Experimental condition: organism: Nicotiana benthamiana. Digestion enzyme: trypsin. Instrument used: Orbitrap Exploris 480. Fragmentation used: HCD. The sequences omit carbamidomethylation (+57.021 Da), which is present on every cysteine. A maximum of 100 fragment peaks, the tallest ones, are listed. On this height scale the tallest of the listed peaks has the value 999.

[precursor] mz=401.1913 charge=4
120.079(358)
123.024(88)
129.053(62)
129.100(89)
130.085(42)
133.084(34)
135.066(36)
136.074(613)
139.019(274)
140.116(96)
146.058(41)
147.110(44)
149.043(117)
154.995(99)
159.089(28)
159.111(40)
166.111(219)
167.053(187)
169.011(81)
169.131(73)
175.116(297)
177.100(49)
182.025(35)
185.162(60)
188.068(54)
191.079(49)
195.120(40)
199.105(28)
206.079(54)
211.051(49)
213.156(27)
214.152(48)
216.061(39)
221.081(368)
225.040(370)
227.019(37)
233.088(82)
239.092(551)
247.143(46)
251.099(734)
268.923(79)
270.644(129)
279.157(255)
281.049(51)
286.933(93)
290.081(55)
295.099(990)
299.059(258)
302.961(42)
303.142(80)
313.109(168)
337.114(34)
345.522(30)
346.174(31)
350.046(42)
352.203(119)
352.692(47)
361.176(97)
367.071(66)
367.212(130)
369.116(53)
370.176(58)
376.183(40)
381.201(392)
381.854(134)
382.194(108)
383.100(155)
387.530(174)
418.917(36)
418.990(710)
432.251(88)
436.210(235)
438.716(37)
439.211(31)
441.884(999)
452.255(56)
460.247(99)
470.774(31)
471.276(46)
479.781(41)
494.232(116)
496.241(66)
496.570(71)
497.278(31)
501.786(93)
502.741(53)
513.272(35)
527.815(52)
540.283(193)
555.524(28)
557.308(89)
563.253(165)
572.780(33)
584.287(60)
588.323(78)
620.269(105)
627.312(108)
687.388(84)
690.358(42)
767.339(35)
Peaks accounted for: [(175.116, "y1 +R"), (166.111, "y2^2+ +R"), (557.308, "y4 +PE"), (279.157, "y4^2+"), (352.692, "y5^2+ +F"), (381.201, "y6^2+ +G"), (438.716, "y7^2+ +D"), (502.741, "y8^2+ +Q"), (387.530, "y9^3+ +R"), (441.884, "y10^3+ +Y"), (496.241, "y11^3+ +Y"), (540.283, "y4-NH3"), (270.644, "y4-NH3^2+"), (494.232, "y8-NH3^2+"), (251.099, "a2"), (563.253, "YRQD internal"), (120.079, "imm(F)"), (136.074, "imm(Y)"), (496.570, "y11^3+ isotope")]
Possible sequences:
1. DYYRQDGFPERR [confident, 99%]
Modified residues: none | Molecular formula: C70H100N22O22 | Monoisotopic mass: 1600.7383 Da | Share of listed intensity explained: 37% | Bonds covered: 10 of 11 | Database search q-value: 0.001 | Neutral mass: 1600.736 Da